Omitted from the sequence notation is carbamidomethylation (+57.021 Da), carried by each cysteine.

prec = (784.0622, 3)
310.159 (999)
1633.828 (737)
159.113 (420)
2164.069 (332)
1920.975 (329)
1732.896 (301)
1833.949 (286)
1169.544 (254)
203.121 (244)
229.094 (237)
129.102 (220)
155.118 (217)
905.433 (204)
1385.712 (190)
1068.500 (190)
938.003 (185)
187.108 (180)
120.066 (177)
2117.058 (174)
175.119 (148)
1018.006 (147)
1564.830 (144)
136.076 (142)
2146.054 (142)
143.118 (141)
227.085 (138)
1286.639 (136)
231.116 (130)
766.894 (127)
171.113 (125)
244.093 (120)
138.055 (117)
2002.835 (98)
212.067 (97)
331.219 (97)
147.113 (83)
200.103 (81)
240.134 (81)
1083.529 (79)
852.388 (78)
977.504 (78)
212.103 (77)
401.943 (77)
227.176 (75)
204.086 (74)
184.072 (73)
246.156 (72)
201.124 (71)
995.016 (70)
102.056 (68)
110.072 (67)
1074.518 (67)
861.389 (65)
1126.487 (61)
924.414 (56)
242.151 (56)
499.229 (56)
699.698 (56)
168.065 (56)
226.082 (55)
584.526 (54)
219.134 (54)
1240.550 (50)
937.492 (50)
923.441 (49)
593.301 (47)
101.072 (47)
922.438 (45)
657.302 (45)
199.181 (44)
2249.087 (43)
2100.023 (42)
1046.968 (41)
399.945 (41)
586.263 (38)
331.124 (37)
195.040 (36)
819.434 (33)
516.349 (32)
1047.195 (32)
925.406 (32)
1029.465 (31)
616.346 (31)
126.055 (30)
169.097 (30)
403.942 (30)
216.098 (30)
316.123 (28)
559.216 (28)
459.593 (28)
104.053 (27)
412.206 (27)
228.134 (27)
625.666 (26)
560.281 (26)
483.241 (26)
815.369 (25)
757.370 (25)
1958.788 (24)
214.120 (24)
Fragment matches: 1633.828 [y15+], 159.113 [a2+], 2164.069 [y20+], 1920.975 [y18+], 1732.896 [y16+], 1833.949 [y17+], 1385.712 [y13+], 187.108 [b2+], 175.119 [y1+], 1018.006 [y19++], 2146.054 [y20-H2O+], 1286.639 [y12+], 766.894 [y14++], 331.219 [y2+], 102.056 [Imm-E], 593.301 [y11++], 331.124 [int. ENS], 169.097 [b2-H2O+]
ID: SVENSTVTFVTGAPGKEEADRR (0.99)
Mods: none
Share of listed intensity explained: 34%
Bond coverage: 12 of 21
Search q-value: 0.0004
Species: Trypanosoma brucei
Order not shown by the fragments: S1-V2, G12-D20

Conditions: Species of origin: Trypanosoma brucei. Conditions of this sample: material: cells; time: bloodstream form. enzyme=trypsin. Spectrometer: Q Exactive. Charge deconvolution was applied to those fragments whose charge was readable.